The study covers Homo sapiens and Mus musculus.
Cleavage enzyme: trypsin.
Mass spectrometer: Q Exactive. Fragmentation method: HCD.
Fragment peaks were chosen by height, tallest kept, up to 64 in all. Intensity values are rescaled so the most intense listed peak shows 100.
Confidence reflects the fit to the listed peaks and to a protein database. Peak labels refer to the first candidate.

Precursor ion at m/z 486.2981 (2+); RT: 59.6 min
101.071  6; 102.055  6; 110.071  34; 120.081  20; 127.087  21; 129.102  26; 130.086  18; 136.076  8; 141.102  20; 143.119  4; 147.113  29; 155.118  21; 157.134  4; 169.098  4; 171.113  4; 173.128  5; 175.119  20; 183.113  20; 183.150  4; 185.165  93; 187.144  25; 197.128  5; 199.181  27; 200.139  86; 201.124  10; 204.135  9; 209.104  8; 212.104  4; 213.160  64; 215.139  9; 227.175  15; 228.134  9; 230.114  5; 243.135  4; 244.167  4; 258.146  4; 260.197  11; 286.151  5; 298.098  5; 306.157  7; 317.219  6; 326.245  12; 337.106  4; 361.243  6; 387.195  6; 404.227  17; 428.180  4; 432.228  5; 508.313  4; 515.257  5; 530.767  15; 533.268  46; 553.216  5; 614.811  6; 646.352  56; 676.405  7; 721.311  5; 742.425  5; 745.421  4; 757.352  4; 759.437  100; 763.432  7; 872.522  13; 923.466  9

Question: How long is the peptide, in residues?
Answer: Its length is 8 residues.

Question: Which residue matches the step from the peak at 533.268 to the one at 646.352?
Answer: The gap equals 113.084 and corresponds to leucine or isoleucine (L/I), which has a residue mass of 113.084.

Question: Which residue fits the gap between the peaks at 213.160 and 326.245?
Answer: Gap: 113.085 | Match: leucine or isoleucine (L/I) | Residue mass: 113.084

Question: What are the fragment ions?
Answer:
175.119 y1+
404.227 y3+
533.268 y4+
646.352 y5+
759.437 y6+
872.522 y7+
213.160 b2+
326.245 b3+
286.151 y2-NH3+
387.195 y3-NH3+
515.257 y4-H2O+
185.165 a2+
199.181 int LL-CO
212.104 int TQ-H2O
215.139 int IE-CO
227.175 int LL
230.114 int TQ
243.135 int IE
101.071 Imm-Q
102.055 Imm-E

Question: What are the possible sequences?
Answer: VLLIETQR
Chance of being right: 0.99

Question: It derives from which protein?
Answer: Transmembrane protease serine 2 (TMPRSS2, O15393, Homo sapiens), residues 402 to 409.

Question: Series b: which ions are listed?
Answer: b2 and b3.

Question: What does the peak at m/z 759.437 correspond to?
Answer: At m/z 759.437: y6+, corresponding to the last 6 residues (LIETQR), charge 1+.

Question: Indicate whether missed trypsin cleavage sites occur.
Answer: It has none.